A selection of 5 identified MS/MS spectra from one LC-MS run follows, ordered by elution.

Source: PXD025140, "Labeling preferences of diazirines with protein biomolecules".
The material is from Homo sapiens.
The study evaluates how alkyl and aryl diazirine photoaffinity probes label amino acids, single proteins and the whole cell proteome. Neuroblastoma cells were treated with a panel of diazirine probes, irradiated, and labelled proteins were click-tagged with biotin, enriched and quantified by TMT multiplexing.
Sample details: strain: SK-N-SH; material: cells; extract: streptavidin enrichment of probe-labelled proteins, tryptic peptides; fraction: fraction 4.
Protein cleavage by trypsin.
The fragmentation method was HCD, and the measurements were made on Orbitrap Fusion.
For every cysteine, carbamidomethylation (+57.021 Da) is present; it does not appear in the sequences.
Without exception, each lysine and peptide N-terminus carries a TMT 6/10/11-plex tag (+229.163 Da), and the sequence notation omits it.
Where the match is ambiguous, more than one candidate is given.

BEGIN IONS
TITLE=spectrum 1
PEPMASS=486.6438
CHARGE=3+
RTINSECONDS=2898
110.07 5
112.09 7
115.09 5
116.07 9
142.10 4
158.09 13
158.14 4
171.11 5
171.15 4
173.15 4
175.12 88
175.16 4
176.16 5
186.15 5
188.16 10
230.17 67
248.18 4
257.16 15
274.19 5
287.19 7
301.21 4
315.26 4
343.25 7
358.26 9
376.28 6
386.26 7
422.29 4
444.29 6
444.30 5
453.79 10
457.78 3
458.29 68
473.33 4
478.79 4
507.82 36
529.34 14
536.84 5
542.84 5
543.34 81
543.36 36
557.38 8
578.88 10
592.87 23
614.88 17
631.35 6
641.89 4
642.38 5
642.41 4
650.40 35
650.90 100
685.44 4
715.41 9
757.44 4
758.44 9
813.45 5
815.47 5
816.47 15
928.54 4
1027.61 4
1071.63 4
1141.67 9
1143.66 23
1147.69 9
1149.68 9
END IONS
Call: GVKGDVAVVR
P(correct): 99%
From protein: Trifunctional enzyme subunit alpha, mitochondrial (HADHA, P40939); Residues: 44-53
Annotated peaks: [(112.09, "Imm-R-NH3"), (158.09, "y1-NH3+"), (171.11, "internal VA"), (175.12, "y1+"), (230.17, "intact tag"), (257.16, "y2-NH3+"), (274.19, "y2+"), (287.19, "b1+"), (358.26, "a2+"), (386.26, "b2+"), (444.29, "y4+"), (458.29, "b5++"), (507.82, "b6++"), (536.84, "y8++"), (543.34, "b7++"), (543.36, "y5+"), (592.87, "b8++"), (642.41, "b9++"), (715.41, "y7+")]

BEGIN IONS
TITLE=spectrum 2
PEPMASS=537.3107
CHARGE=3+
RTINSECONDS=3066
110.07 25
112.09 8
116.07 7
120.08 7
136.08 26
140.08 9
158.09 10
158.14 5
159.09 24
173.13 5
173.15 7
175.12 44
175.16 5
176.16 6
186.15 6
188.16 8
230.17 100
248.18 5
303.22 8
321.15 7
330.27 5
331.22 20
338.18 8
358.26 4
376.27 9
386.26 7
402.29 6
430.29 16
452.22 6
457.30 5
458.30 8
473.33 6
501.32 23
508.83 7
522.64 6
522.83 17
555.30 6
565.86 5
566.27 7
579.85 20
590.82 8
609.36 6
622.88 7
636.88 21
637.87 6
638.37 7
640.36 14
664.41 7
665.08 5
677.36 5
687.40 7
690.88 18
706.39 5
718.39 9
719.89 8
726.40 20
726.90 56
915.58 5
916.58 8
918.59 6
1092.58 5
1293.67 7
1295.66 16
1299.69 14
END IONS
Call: TVAWKNNYR
P(correct): 99%
From protein: Streptavidin (P22629); Residues: 100-108
Annotated peaks: [(112.09, "Imm-R-NH3"), (136.08, "Imm-Y"), (158.09, "y1-NH3+"), (159.09, "Imm-W"), (175.12, "y1+"), (230.17, "intact tag"), (303.22, "a1+"), (321.15, "y2-NH3+"), (331.22, "b1+"), (338.18, "y2+"), (402.29, "a2+"), (430.29, "b2+"), (452.22, "y3+"), (473.33, "a3+"), (501.32, "b3+"), (522.83, "b5++"), (555.30, "y6++"), (566.27, "y4+"), (579.85, "b6++"), (590.82, "y7++"), (636.88, "b7++"), (640.36, "y8++"), (687.40, "b4+"), (1092.58, "y6-NH3+")]

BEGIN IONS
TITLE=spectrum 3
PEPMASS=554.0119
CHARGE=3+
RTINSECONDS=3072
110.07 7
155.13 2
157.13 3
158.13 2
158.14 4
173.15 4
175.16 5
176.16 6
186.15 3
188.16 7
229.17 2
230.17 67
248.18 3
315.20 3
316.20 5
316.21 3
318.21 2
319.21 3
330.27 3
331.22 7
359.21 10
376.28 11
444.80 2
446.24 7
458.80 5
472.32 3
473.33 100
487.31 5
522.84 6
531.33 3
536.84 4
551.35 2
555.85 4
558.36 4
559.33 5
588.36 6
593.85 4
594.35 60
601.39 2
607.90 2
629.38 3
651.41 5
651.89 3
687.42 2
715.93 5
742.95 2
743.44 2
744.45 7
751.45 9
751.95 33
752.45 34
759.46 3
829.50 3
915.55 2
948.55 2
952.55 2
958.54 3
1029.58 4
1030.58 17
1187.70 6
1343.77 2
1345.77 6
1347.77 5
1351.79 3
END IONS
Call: ESLKGVDPK
P(correct): 99%
From protein: Large ribosomal subunit protein eL29 (RPL29, P47914); Residues: 30-38
Annotated peaks: [(230.17, "intact tag"), (331.22, "a1+"), (359.21, "b1+"), (376.28, "y1+"), (446.24, "b2+"), (458.80, "b4++"), (473.33, "y2+"), (487.31, "b5++"), (531.33, "a3+"), (536.84, "b6++"), (551.35, "y6++"), (559.33, "b3+"), (588.36, "y3+"), (594.35, "b7++"), (607.90, "y7++"), (629.38, "internal KGVD"), (651.41, "y8++"), (687.42, "y4+"), (744.45, "y5+"), (1187.70, "b7+")]

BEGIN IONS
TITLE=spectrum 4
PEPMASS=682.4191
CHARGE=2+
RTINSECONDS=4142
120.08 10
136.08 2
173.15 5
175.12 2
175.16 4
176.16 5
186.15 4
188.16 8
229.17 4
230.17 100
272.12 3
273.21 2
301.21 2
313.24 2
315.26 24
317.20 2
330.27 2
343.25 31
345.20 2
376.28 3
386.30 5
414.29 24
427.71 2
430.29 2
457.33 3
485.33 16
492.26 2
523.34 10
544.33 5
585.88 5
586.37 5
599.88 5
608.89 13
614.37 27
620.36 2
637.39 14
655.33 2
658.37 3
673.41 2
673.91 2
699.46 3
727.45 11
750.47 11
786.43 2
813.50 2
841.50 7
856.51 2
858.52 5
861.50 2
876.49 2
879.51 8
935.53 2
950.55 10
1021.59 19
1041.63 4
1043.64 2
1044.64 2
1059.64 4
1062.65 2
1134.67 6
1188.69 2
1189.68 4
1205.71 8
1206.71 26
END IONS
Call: LAAELNKF
P(correct): 99%
From protein: Propionyl-CoA carboxylase alpha chain, mitochondrial (PCCA, P05165); Residues: 642-649
Annotated peaks: [(120.08, "Imm-F"), (230.17, "intact tag"), (272.12, "internal AAE"), (315.26, "a1+"), (343.25, "b1+"), (386.30, "a2+"), (414.29, "b2+"), (457.33, "a3+"), (485.33, "b3+"), (523.34, "y2+"), (586.37, "a4+"), (599.88, "b7++"), (614.37, "b4+"), (620.36, "y3-NH3+"), (637.39, "y3+"), (673.41, "precursor-H2O++"), (673.91, "precursor-NH3++"), (699.46, "a5+"), (727.45, "b5+"), (750.47, "y4+"), (813.50, "a6+"), (841.50, "b6+"), (861.50, "y5-H2O+"), (879.51, "y5+"), (950.55, "y6+"), (1021.59, "y7+")]

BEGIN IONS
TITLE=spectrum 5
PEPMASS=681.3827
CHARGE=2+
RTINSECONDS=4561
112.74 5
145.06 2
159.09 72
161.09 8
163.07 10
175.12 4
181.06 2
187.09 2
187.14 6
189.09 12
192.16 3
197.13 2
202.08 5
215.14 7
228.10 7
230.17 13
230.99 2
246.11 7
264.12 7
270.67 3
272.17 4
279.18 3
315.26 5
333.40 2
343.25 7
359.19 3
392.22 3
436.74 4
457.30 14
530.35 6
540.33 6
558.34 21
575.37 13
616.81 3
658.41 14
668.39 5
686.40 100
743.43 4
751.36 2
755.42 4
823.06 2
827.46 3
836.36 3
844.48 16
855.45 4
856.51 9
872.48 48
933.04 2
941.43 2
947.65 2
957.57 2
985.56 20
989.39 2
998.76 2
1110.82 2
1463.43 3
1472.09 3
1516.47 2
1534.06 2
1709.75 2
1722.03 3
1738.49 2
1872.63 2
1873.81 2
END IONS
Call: INTQWLLTSG
P(correct): 99%
From protein: Streptavidin (P22629); Residues: 128-137
Annotated peaks: [(145.06, "y2-H2O+"), (159.09, "Imm-W"), (161.09, "internal TS-CO"), (163.07, "y2+"), (187.14, "internal LT-CO"), (189.09, "internal TS"), (197.13, "internal LT-H2O"), (215.14, "internal LT"), (230.17, "intact tag"), (246.11, "y3-H2O+"), (264.12, "y3+"), (315.26, "a1+"), (343.25, "b1+"), (359.19, "y4-H2O+"), (457.30, "b2+"), (530.35, "a3+"), (540.33, "b3-H2O+"), (558.34, "b3+"), (658.41, "a4+"), (668.39, "b4-H2O+"), (686.40, "b4+"), (844.48, "a5+"), (855.45, "b5-NH3+"), (872.48, "b5+"), (957.57, "a6+"), (985.56, "b6+")]